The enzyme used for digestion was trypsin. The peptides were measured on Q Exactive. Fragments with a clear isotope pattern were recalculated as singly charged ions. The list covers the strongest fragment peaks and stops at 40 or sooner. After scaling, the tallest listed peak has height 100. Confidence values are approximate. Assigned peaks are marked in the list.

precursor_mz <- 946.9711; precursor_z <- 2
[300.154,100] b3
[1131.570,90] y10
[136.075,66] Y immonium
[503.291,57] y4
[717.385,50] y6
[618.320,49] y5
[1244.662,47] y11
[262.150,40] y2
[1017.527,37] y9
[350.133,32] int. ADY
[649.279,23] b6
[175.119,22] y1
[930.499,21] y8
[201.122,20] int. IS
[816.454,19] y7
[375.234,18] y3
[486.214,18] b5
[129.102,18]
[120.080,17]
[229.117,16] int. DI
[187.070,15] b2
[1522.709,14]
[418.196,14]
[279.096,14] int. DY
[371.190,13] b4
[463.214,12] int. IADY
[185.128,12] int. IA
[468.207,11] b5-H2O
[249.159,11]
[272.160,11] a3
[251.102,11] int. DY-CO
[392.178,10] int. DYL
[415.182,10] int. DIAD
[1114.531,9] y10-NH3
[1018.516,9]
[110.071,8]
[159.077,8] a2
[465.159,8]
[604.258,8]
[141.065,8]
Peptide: ADIADYLNSNVVDQISR
How sure: 50%
Alternative assignments: ADIADYLNSNVVDQLSR, 50%
Mass alone cannot separate the I and L versions.
Observed mass: 1891.928 Da